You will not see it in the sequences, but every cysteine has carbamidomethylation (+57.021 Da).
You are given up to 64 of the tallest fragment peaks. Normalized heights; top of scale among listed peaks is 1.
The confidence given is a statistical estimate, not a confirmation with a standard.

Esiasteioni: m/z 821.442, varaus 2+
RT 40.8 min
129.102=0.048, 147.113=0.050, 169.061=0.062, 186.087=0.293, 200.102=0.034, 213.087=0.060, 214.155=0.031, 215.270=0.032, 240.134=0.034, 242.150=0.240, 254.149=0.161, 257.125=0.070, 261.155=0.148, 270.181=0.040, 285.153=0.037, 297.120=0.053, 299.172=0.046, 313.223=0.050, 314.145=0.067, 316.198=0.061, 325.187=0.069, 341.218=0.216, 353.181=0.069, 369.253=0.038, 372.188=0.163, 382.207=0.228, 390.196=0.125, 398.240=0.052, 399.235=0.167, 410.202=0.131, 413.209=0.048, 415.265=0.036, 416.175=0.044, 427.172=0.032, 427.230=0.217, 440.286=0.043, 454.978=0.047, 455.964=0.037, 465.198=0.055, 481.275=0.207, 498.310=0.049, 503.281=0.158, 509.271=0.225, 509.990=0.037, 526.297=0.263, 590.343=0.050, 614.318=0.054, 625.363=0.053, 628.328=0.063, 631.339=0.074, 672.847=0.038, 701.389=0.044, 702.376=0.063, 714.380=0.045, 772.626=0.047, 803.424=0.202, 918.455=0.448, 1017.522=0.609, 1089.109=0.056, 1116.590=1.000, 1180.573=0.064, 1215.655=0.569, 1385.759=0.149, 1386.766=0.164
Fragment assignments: 147.113 (y1 +K); 261.155 (y2 +N); 390.196 (y3 +E); 503.281 (y4 +I); 631.339 (y5 +Q); 702.376 (y6 +A); 803.424 (y7 +T); 918.455 (y8 +D); 1017.522 (y9 +V); 1116.590 (y10 +V); 1215.655 (y11 +V); 1385.759 (y13 +GL); 186.087 (b2 +GQ); 257.125 (b3 +A); 314.145 (b4 +G); 427.230 (b5 +L); 526.297 (b6 +V); 625.363 (b7 +V); 129.102 (y1-18); 372.188 (y3-18); 614.318 (y5-17); 169.061 (b2-17); 297.120 (b4-17); 410.202 (b5-17); 399.235 (a5); 200.102 (int(QA)); 214.155 (int(QI-28)); 242.150 (int(QI)); 270.181 (int(GLV)); 341.218 (int(AGLV)); 416.175 (int(DTAQ)); 1386.766 (y13+i)
Proposed sequence: GQAGLVVVDTAQIENK - 0.99
Bond coverage: 14 of 15
Source protein: Granule associated Rac and RHOG effector protein 1 (GARRE1, O15063)
Position in protein: 417-432
Taxon: Homo sapiens
Observed mass: 1640.869 Da
Residues the ladder does not order: G1-Q2

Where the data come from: Taxon: Homo sapiens. Which fragmentation method? HCD.